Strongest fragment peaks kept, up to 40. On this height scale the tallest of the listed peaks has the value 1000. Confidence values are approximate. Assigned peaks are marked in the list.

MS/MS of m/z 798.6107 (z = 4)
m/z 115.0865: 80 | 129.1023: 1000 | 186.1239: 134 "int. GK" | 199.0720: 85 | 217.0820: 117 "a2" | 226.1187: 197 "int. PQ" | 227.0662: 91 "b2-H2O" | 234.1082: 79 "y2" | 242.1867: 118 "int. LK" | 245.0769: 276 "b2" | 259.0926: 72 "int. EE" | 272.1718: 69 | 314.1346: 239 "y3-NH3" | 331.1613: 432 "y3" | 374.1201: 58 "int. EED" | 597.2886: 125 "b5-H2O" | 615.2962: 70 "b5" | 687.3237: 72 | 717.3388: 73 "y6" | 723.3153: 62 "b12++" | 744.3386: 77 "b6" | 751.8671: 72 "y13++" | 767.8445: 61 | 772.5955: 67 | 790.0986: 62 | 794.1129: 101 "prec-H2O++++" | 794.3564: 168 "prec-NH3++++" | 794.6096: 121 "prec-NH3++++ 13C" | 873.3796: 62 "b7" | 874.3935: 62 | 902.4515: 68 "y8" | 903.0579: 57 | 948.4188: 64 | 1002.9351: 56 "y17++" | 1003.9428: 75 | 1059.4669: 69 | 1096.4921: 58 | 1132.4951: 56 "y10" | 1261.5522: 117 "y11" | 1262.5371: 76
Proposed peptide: EDLKEEEEGKEEDEIKEDDGKKEEPQS (0.99)
Modifications: none; Chemical formula: C130H207N33O60; Monoisotopic mass: 3190.4161 Da; Share of listed intensity explained: 61%; Cleavages seen: 13 of 26; Species: Homo sapiens; Stretches of unproven order: E1-D2, L3-E5, E8-K10, D13-E14, I15-K16, G20-K21, K22-E24, Q26-S27

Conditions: Species: Homo sapiens. Conditions of this sample: clinical group: histologically normal; time: adult; material: testis; extract: basic reversed-phase peptide fractionation; method: basic reversed-phase fractionation, LTQ Orbitrap Elite; fraction: 07. Frag. method: HCD.